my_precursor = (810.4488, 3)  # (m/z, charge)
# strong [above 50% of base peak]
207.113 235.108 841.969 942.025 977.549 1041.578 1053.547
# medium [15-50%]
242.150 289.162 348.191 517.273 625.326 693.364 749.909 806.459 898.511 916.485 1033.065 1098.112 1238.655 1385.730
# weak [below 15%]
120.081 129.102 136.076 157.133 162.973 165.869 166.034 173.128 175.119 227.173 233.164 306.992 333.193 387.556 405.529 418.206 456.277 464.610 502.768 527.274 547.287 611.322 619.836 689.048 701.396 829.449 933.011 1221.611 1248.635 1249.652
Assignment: SFIQASLALLFGKHSQAIVENR
Est. probability: 99%
Formula: C110H177N31O31
Monoisotopic mass: 2428.3227 Da
Explained intensity: 88%
Protein: Putative aspartate aminotransferase, cytoplasmic 2 (GOT1L1, Q8NHS2)
Measured neutral mass: 2428.325 Da
Fragment assignments:
120.081,immonium F
175.119,y1
207.113,a2
235.108,b2
242.150,IQ internal
289.162,y2
333.193,FGK internal
348.191,b3
418.206,y3
517.273,y4
527.274,y9^2
547.287,b5
611.322,y11-NH3^2
619.836,y11^2
693.364,y12^2
701.396,y6
749.909,y13^2
806.459,y14^2
829.449,y7
841.969,y15^2
898.511,y16^2
916.485,y8
933.011,y17-H2O^2
942.025,y17^2
977.549,y18^2
1033.065,y19-NH3^2
1041.578,y19^2
1053.547,y9
1098.112,y20^2
1238.655,y11
1385.730,y12

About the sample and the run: Species of origin: Homo sapiens. The protease used was trypsin. MS2 fragmentation method: HCD.